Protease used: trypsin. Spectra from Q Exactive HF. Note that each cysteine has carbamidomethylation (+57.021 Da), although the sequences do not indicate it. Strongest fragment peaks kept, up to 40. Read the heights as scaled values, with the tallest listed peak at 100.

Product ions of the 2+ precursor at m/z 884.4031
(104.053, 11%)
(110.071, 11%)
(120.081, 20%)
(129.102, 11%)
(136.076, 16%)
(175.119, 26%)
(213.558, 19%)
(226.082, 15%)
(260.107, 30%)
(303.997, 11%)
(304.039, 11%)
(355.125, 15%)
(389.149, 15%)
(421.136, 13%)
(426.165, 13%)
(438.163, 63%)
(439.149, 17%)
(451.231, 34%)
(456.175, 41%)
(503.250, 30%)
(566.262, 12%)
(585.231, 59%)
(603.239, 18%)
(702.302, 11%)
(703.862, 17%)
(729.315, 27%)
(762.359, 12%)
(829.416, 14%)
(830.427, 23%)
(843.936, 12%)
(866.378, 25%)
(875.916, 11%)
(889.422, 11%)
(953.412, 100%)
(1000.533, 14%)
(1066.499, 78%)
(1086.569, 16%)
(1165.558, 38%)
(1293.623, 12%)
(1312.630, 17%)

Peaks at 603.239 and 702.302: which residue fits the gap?
Between the peaks lies a gap of 99.063, matching valine (V), for which the residue mass is 99.068.

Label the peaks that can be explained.
175.119 [y1+] | 451.231 [y3+] | 566.262 [y4+] | 729.315 [y5+] | 866.378 [y6+] | 953.412 [y7+] | 1066.499 [y8+] | 1165.558 [y9+] | 1312.630 [y10+] | 226.082 [b2+] | 355.125 [b3+] | 456.175 [b4+] | 603.239 [b5+] | 702.302 [b6+] | 438.163 [b4-H2O+] | 439.149 [b4-NH3+] | 585.231 [b5-H2O+] | 426.165 [YDF internal] | 110.071 [immonium H] | 120.081 [immonium F] | 136.076 [immonium Y]

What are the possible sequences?
1) [-17.0265]-QNETFVISHYDFER [high, 99%]

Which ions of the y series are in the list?
y1, y3, y4, y5, y6, y7, y8, y9 and y10.